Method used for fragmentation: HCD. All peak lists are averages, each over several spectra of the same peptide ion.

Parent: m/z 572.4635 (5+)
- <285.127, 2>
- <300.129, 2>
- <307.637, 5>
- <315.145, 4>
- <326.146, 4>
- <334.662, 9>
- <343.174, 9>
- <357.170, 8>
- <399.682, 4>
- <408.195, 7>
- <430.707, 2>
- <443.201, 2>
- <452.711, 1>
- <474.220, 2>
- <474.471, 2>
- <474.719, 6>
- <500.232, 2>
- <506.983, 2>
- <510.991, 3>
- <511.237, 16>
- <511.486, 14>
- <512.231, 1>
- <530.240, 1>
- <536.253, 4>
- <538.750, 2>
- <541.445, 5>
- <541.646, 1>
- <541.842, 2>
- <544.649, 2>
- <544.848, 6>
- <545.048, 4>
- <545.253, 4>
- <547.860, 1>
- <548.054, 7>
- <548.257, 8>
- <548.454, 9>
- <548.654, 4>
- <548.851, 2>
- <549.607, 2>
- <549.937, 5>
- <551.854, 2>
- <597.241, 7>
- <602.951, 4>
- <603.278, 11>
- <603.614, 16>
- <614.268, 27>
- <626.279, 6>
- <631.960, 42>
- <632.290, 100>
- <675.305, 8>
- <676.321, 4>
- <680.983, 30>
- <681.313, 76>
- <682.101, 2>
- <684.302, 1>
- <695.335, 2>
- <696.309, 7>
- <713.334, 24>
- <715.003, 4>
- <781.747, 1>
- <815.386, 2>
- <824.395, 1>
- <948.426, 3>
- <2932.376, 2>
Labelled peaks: 315.145 [b2 +WQ], 443.201 [b3 +Q], 500.232 [b4 +G], 614.268 [b5 +N], 713.334 [b6 +V], 824.395 [y13-17(2+)], 597.241 [b5-17], 695.335 [b6-18], 696.309 [b6-17]
Interpretation: WQQGNVFSC(cam)SVM(cam)HEALHNHYTQK (moderate, 75%); else WQQGNVFSC(cam)SVMHEALH(cam)NHYTQK (very low, 5%); else WQQGNVFSC(cam)SVMH(cam)EALHNHYTQK (very low, 5%)
These differ only in where the modification sits.